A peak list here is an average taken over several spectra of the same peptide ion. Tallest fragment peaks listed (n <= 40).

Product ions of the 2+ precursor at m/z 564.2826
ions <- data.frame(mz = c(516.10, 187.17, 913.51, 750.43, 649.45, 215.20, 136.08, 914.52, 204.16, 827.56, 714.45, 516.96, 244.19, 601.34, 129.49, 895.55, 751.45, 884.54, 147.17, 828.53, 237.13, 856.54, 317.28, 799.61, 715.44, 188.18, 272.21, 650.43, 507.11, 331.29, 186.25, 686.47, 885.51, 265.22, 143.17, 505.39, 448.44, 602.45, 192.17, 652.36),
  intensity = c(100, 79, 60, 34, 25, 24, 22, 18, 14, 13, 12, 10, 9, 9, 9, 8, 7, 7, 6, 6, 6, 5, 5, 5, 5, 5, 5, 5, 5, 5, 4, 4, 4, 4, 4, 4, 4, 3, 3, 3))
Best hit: TLYTSGSSSPK (prob. 99%)
Modified residues: none; Bond coverage: 7 of 10; Order not fixed by the main ion series: T1-L2, S5-G6
Marked peaks: 136.08: imm Y, 147.17: y1, 187.17: a2, 215.20: b2, 244.19: y2, 331.29: y3, 505.39: y5, 649.45: y7, 650.43: y7 M+1, 750.43: y8, 751.45: y8 M+1, 856.54: a9, 884.54: b9, 885.51: b9 M+1, 895.55: y9-H2O, 913.51: y9, 914.52: y9 M+1

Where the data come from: Sampled organism(s): Zea mays. Fragmentation used: HCD. MS2 resolution: low (0.5 m/z tolerance).